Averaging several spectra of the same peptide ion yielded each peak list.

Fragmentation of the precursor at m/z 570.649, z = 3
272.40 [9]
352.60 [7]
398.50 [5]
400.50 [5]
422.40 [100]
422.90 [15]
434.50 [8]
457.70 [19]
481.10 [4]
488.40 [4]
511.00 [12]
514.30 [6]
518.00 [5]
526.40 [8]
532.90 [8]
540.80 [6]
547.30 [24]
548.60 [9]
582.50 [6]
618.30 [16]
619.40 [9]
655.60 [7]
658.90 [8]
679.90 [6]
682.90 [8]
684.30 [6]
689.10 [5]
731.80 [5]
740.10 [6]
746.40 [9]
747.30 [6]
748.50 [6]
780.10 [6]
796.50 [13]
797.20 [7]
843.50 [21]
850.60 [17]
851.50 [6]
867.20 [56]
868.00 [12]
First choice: VLNQEVLAPGAAFQPR - 99%
PTMs: none; Backbone bonds with an ion: 6 of 15; Taxon: Escherichia coli; Residues the ladder does not order: V1-V6, G10-A11, F13-R16
Ion assignments:
272.40 [9] ?
352.60 [7] ?
398.50 [5] ?
400.50 [5] ?
422.40 [100] y8^2
422.90 [15] ?
434.50 [8] b8^2
457.70 [19] y9^2
481.10 [4] ?
488.40 [4] ?
511.00 [12] ?
514.30 [6] y10^2
518.00 [5] ?
526.40 [8] ?
532.90 [8] ?
540.80 [6] ?
547.30 [24] y4
548.60 [9] ?
582.50 [6] b12^2
618.30 [16] y5
619.40 [9] ?
655.60 [7] ?
658.90 [8] ?
679.90 [6] ?
682.90 [8] ?
684.30 [6] ?
689.10 [5] ?
731.80 [5] ?
740.10 [6] ?
746.40 [9] y7
747.30 [6] ?
748.50 [6] ?
780.10 [6] ?
796.50 [13] b7
797.20 [7] ?
843.50 [21] y8
850.60 [17] ?
851.50 [6] ?
867.20 [56] ?
868.00 [12] ?

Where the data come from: The analysed material came from Escherichia coli. MS/MS fragmentation: CID. Fragment m/z values are accurate only to about 0.5.